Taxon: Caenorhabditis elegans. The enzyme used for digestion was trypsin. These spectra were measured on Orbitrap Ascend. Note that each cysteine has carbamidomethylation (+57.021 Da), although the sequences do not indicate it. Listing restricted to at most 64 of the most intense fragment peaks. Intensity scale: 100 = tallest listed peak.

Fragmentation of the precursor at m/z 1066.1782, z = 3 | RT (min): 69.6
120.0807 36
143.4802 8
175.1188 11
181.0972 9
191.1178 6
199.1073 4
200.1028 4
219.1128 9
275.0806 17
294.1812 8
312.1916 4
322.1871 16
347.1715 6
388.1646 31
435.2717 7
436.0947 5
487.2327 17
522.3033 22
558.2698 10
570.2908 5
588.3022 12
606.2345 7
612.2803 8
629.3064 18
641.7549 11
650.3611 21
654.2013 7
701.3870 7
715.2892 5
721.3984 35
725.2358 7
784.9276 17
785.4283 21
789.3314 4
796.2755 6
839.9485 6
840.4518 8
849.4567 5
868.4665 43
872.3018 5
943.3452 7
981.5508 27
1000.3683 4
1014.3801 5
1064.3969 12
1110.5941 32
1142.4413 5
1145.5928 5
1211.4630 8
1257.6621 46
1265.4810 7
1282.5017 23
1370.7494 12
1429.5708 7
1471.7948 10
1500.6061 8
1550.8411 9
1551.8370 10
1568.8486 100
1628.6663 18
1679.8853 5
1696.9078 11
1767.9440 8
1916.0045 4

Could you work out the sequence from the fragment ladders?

In neutral form, the 3+ precursor at m/z 1066.1782 has a mass of 3195.513 Da.

y ions read from the C-terminal end; the starting point is water plus a proton (19.018):
y1 175.1188: +156.1010 = R
y2 322.1871: +147.0683 = F
y3 435.2717: +113.0846 = L/I
y4 522.3033: +87.0316 = S
y5 650.3611: +128.0578 = Q
y6 721.3984: +71.0373 = A
y7 868.4665: +147.0681 = F
y8 981.5508: +113.0843 = L/I
y9 1110.5941: +129.0433 = E
y10 1257.6621: +147.0680 = F
y11 1370.7494: +113.0873 = L/I
y12 1471.7948: +101.0454 = T
y13 1568.8486: +97.0538 = P
y14 1696.9078: +128.0592 = Q
y15 1767.9440: +71.0362 = A
Delta (MH+ - last y): 1428.58 = a gap, left open

b ladder as read from the N-terminus, with a proton (1.007) as the base:
b2 275.0806: +274.0733 = tentatively C(+57.02) + N, order unknown
b3 388.1646: +113.0840 = L/I
b4 487.2327: +99.0681 = V
b5 558.2698: +71.0371 = A
b6 629.3064: +71.0366 = A
b7 789.3314: +160.0250 = C(+57.02)
b9 1064.3969: +275.0655 = tentatively C(+57.02) + D, order unknown
b10 1211.4630: +147.0661 = F
b11 1282.5017: +71.0387 = A
b12 1429.5708: +147.0691 = F
b13 1500.6061: +71.0353 = A
b14 1628.6663: +128.0602 = Q

Sequence with mass gaps: [274.0733]LVAAC[275.0655]FAFAQPTLFELFAQSLFR. I and L are not distinguished.

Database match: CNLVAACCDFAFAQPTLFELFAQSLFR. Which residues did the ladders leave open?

Gap 274.0733 -> C(cam)N (274.074)
Gap 275.0655 -> C(cam)D (275.058)
Calculated mass 3195.498 Da; observed 3195.513 Da.

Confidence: almost certain
Assignments: 120.0807 is imm F, 175.1188 is y1+, 181.0972 is internal PT-H2O, 191.1178 is internal FA-CO, 199.1073 is internal PT, 200.1028 is internal AQ, 219.1128 is internal FA, 275.0806 is b2+, 294.1812 is internal PTL-H2O, 312.1916 is internal PTL, 322.1871 is y2+, 347.1715 is internal FAQ, 388.1646 is b3+, 435.2717 is y3+, 436.0947 is internal CCD, 487.2327 is b4+, 522.3033 is y4+, 558.2698 is b5+, 588.3022 is internal PTLFE, 612.2803 is b6-NH3+, 629.3064 is b6+, 650.3611 is y5+, 701.3870 is internal PTLFEL, 721.3984 is y6+, 784.9276 is y13++, 785.4283 is y13++ isotope, 789.3314 is b7+, 839.9485 is y14-H2O++, 840.4518 is y14-H2O++ isotope, 868.4665 is y7+, 981.5508 is y8+, 1064.3969 is b9+, 1110.5941 is y9+, 1211.4630 is b10+, 1257.6621 is y10+, 1265.4810 is b11-NH3+, 1282.5017 is b11+, 1370.7494 is y11+, 1429.5708 is b12+, 1471.7948 is y12+, 1500.6061 is b13+, 1550.8411 is y13-H2O+, 1551.8370 is y13-H2O+ isotope, 1568.8486 is y13+, 1628.6663 is b14+, 1679.8853 is y14-NH3+, 1696.9078 is y14+, 1767.9440 is y15+